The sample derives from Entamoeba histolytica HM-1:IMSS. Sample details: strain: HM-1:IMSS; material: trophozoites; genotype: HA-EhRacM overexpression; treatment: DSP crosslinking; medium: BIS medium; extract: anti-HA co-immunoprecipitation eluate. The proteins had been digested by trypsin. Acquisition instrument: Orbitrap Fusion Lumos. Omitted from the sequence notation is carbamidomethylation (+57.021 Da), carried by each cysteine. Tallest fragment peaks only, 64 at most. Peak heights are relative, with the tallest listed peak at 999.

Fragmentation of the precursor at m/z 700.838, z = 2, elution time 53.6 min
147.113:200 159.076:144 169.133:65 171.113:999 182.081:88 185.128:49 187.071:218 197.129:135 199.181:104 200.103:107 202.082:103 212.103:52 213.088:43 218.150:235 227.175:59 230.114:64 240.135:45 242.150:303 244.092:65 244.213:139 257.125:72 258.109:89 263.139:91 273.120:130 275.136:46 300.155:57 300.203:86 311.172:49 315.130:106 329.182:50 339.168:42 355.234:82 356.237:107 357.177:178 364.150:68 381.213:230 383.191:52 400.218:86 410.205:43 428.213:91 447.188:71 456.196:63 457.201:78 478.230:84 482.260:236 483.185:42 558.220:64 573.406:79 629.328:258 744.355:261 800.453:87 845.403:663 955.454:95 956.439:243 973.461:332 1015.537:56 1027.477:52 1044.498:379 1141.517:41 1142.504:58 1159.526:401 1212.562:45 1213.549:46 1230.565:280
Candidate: GLADAQTDFTYAK
Conf.: almost certain
Monoisotopic mass: 1399.6620 Da
Matched intensity: 76%
Bond coverage: 11 of 12
Taxon: Entamoeba histolytica
Precursor neutral mass: 1399.661 Da
Stretches of unproven order: G1-L2
Peak assignments: y1 = 147.11, internal AD-CO = 159.08, b2 = 171.11, internal LA = 185.13, internal AD = 187.07, internal AQ = 200.10, internal QT-H2O = 212.10, y2 = 218.15, internal QT = 230.11, b3 = 242.15, internal ADA = 258.11, internal LAD = 300.16, internal DAQ = 315.13, a4 = 329.18, b4-H2O = 339.17, b4 = 357.18, internal TDF = 364.15, y3 = 381.21, a5 = 400.22, b5-H2O = 410.21, b5 = 428.21, y8-H2O 2+ = 478.23, y4 = 482.26, y5 = 629.33, y6 = 744.36, y7 = 845.40, y8-H2O = 955.45, y8-NH3 = 956.44, y8 = 973.46, y9-NH3 = 1027.48, y9 = 1044.50, y10-H2O = 1141.52, y10-NH3 = 1142.50, y10 = 1159.53, y11-H2O = 1212.56, y11 = 1230.57